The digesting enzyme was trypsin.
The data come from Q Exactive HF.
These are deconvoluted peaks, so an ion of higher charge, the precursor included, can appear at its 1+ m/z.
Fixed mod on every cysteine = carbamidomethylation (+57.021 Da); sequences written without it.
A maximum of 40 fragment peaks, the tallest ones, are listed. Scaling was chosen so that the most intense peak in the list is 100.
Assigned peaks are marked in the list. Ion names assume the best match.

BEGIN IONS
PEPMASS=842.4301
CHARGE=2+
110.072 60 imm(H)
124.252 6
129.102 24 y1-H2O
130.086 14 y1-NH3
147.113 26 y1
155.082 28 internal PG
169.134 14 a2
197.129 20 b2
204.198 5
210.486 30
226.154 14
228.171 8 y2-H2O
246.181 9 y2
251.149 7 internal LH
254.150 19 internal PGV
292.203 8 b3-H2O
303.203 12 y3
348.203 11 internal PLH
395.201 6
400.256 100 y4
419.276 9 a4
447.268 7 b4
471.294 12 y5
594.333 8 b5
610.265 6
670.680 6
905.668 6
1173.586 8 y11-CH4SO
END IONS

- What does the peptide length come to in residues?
  Length: 15 residues.

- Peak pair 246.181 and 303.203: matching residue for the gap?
  The gap equals 57.022 and corresponds to glycine (G), which has a residue mass of 57.021.

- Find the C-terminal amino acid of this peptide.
  Lysine, K.

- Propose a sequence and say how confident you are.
  VPLHFM(ox)NQETAPGVK (0.99)

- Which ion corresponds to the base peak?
  It is y4 at m/z 400.256: the last 4 residues (PGVK), charge 1+.

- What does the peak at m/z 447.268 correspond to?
  m/z 447.268 is identified as b4, representing the first 4 residues (VPLH), charge 1+.

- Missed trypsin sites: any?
  No site was missed.